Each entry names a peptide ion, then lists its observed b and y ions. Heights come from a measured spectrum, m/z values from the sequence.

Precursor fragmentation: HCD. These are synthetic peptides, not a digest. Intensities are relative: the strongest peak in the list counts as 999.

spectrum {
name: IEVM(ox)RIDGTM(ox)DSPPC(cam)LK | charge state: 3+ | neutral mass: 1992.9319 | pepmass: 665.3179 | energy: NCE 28
peak,M/Z,intensity,label
1,147.113,126,y1+
2,243.134,987,b2+
3,260.197,68,y2+
4,307.670,128,y5++
5,323.173,29,b5++
6,342.202,65,b3+
7,351.186,14,y6++
8,420.228,38,y3+
9,437.229,63,b7++
10,465.739,25,b8++
11,482.217,142,y8++
12,489.238,25,b4+
13,516.263,60,b9++
14,517.280,221,y4+
15,532.741,31,y9++
16,561.252,35,y10++
17,589.781,41,b10++
18,614.333,935,y5+
19,618.765,24,y11++
20,645.339,84,b5+
21,647.294,123,b11++
22,690.810,99,b12++
23,701.365,487,y6+
24,739.337,25,b13++
25,753.358,110,y13++
26,758.423,109,b6+
27,816.392,436,y7+
28,826.876,259,y14++
29,873.450,155,b7+
30,876.410,999,y15++
31,930.471,89,b8+
32,940.931,427,y16++
33,963.427,99,y8+
34,1031.519,111,b9+
35,1121.497,67,y10+
36,1236.524,22,y11+
}

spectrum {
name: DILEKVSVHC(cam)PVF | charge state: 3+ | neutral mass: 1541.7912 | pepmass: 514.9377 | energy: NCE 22
peak,M/Z,intensity,label
1,166.086,807,y1+
2,229.118,224,b2+
3,342.202,52,b3+
4,471.245,21,b4+
5,536.784,9,y9++
6,591.303,107,b10++
7,601.305,55,y10++
8,639.829,87,b11++
9,657.847,423,y11++
10,689.363,999,b12++
11,1021.568,12,b9+
}

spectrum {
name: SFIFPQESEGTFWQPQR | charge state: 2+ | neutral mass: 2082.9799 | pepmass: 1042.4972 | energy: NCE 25
peak,M/Z,intensity,label
1,175.119,23,y1+
2,235.108,209,b2+
3,348.192,445,b3+
4,400.230,339,y3+
5,495.260,88,b4+
6,528.289,120,y4+
7,592.313,14,b5+
8,714.368,81,y5+
9,720.372,15,b6+
10,746.844,16,y12++
11,795.371,999,y13++
12,849.414,35,b7+
13,861.437,74,y6+
14,868.905,542,y14++
15,925.447,23,y15++
16,936.446,19,b8+
17,962.484,33,y7+
18,1019.506,126,y8+
19,1065.489,22,b9+
20,1122.510,4,b10+
21,1148.548,64,y9+
22,1223.558,14,b11+
23,1235.580,143,y10+
24,1364.623,87,y11+
25,1370.626,13,b12+
26,1492.682,36,y12+
27,1556.706,26,b13+
28,1589.734,646,y13+
29,1684.764,52,b14+
30,1736.803,69,y14+
}

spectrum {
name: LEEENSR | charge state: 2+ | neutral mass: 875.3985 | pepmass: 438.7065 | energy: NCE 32
peak,M/Z,intensity,label
1,175.119,119,y1+
2,243.134,207,b2+
3,376.194,112,y3+
4,505.237,230,y4+
5,634.279,999,y5+
6,763.322,609,y6+
}

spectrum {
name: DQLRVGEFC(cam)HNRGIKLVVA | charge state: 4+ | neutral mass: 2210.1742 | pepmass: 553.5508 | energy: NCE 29
peak,M/Z,intensity,label
1,189.123,322,y2+
2,244.093,399,b2+
3,257.143,46,b4++
4,399.709,38,b7++
5,471.931,117,y12+++
6,513.278,130,b4+
7,533.952,73,y14+++
8,566.975,47,y15+++
9,604.309,138,b15+++
10,619.009,133,y16+++
11,633.859,148,y11++
12,642.004,304,b16+++
13,656.703,999,y17+++
14,675.027,645,b17+++
15,699.390,120,y18+++
16,707.393,291,y12++
17,708.049,300,b18+++
18,771.914,74,y13++
19,798.410,212,b7+
20,800.425,68,y14++
21,905.960,62,b15++
}

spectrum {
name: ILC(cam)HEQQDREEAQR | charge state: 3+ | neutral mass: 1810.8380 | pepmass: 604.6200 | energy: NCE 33
peak,M/Z,intensity,label
1,175.119,67,y1+
2,227.175,103,b2+
3,303.178,7,y2+
4,374.215,43,y3+
5,387.206,45,b3+
6,394.704,73,y6++
7,452.218,16,y7++
8,503.257,21,y4+
9,516.247,34,y8++
10,580.276,139,y9++
11,590.780,4,b9++
12,632.300,25,y5+
13,644.797,309,y10++
14,653.308,19,b5+
15,655.301,5,b10++
16,713.327,594,y11++
17,719.823,14,b11++
18,755.341,20,b12++
19,781.366,5,b6+
20,788.401,26,y6+
21,793.342,999,y12++
22,819.370,13,b13++
23,849.884,262,y13++
24,1024.452,9,b8+
}

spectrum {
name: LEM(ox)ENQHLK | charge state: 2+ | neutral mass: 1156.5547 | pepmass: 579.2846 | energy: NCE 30
peak,M/Z,intensity,label
1,147.113,493,y1+
2,243.134,541,b2+
3,260.197,483,y2+
4,397.256,169,y3+
5,458.221,786,y7++
6,522.743,628,y8++
7,639.357,275,y5+
8,768.400,270,y6+
9,915.435,999,y7+
}

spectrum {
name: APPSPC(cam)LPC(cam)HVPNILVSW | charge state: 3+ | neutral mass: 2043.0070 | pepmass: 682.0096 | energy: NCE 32
peak,M/Z,intensity,label
1,169.097,248,b2+
2,205.097,740,y1+
3,292.129,999,y2+
4,391.198,38,y3+
5,608.784,61,b11++
6,657.310,31,b12++
7,714.332,113,b13++
8,723.349,29,b7+
9,770.874,170,b14++
10,827.416,100,b15++
11,876.950,38,b16++
12,1216.560,87,b11+
}

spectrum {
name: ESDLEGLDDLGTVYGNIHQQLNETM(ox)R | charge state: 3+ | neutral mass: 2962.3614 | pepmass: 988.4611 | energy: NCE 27
peak,M/Z,intensity,label
1,217.082,42,b2+
2,332.109,320,b3+
3,423.202,64,y3+
4,445.193,138,b4+
5,574.235,149,b5+
6,586.777,81,y9++
7,631.257,93,b6+
8,700.341,48,y11++
9,728.852,158,y12++
10,744.341,71,b7+
11,810.383,324,y13++
12,859.918,125,y14++
13,910.441,159,y15++
14,938.952,639,y16++
15,995.494,276,y17++
16,1035.489,104,y8+
17,1053.008,281,y18++
18,1110.521,728,y19++
19,1167.063,186,y20++
20,1172.548,145,y9+
21,1195.574,999,y21++
22,1260.095,453,y22++
23,1374.151,53,y24++
24,1456.696,66,y12+
25,1619.760,44,y13+
}

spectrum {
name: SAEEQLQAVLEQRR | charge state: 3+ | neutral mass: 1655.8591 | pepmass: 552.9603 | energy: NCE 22
peak,M/Z,intensity,label
1,159.076,248,b2+
2,175.119,2,y1+
3,230.143,5,y3++
4,288.119,76,b3+
5,294.664,4,y4++
6,351.206,14,y5++
7,400.741,15,y6++
8,417.162,36,b4+
9,436.259,63,y7++
10,459.279,1,y3+
11,500.288,192,y8++
12,545.220,21,b5+
13,556.830,189,y9++
14,620.860,265,y10++
15,658.304,12,b6+
16,685.381,484,y11++
17,749.902,999,y12++
18,785.421,44,y13++
}

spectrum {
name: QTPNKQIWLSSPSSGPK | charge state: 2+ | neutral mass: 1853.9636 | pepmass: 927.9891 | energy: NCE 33
peak,M/Z,intensity,label
1,147.113,20,y1+
2,230.114,87,b2+
3,244.166,166,y2+
4,301.187,205,y3+
5,388.219,145,y4+
6,475.251,52,y5+
7,569.304,60,b5+
8,572.304,600,y6+
9,659.336,336,y7+
10,697.363,36,b6+
11,707.888,118,y13++
12,746.368,646,y8+
13,764.910,12,y14++
14,810.447,57,b7+
15,813.436,524,y15++
16,859.452,556,y9+
17,863.960,45,y16++
18,996.526,15,b8+
19,1045.531,999,y10+
20,1158.615,493,y11+
21,1286.674,307,y12+
22,1414.769,53,y13+
23,1528.812,18,y14+
24,1625.865,88,y15+
}